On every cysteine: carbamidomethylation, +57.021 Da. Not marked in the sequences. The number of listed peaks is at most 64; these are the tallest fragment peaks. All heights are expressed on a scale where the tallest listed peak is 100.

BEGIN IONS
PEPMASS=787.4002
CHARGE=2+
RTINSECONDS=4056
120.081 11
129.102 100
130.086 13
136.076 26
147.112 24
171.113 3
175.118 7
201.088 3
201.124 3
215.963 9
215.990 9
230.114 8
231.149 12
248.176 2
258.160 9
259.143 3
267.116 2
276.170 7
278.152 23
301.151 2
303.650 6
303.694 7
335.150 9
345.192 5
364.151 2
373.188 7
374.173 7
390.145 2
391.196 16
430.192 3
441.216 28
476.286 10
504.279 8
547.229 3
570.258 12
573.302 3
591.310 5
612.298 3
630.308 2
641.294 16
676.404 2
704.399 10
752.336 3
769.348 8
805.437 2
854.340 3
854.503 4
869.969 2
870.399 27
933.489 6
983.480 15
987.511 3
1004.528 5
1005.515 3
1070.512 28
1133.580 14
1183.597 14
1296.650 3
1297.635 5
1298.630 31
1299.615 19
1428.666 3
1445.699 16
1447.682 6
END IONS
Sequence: KFDLSITQAEYMK, firm
Modifications: none | Molecular formula: C71H112N16O22S | Monoisotopic mass: 1572.7858 Da | Explained intensity: 82% | Backbone bonds with an ion: 12 of 12 | Protein match: Uncharacterized protein (IGS65_000545, A0AAX1K3T2) | Residues: 156-168 | Taxon: Streptococcus mutans | Neutral mass: 1572.786 Da
Fragment assignments:
120.081,Imm-F
129.102,y1-18
130.086,y1-17
136.076,Imm-Y
147.112,y1
201.088,int AE
201.124,int LS
230.114,int TQ
248.176,a2
258.160,b2-18
259.143,b2-17
276.170,b2
278.152,y2
301.151,int TQA
364.151,int AEY
373.188,b3-18
374.173,b3-17
391.196,b3
430.192,int TQAE
441.216,y3
476.286,a4
504.279,b4
570.258,y4
573.302,b5-18
591.310,b5
641.294,y5
676.404,a6
704.399,b6
752.336,y6-17
769.348,y6
805.437,b7
870.399,y7
933.489,b8
983.480,y8
987.511,b9-17
1004.528,b9
1070.512,y9
1133.580,b10
1183.597,y10
1296.650,b11
1298.630,y11
1428.666,y12-17
1445.699,y12

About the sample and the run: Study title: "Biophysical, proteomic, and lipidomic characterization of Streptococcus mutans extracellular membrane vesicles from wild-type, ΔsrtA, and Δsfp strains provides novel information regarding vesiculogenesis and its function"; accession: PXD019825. Source organism: Streptococcus mutans serotype C. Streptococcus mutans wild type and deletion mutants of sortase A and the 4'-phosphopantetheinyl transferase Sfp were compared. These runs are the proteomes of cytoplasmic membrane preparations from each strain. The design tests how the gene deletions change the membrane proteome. Sample details: material: cytoplasmic membrane; medium: Terleckyj defined medium; genotype: wild type. Cleaved with trypsin. What were the spectra measured on? Q Exactive HF.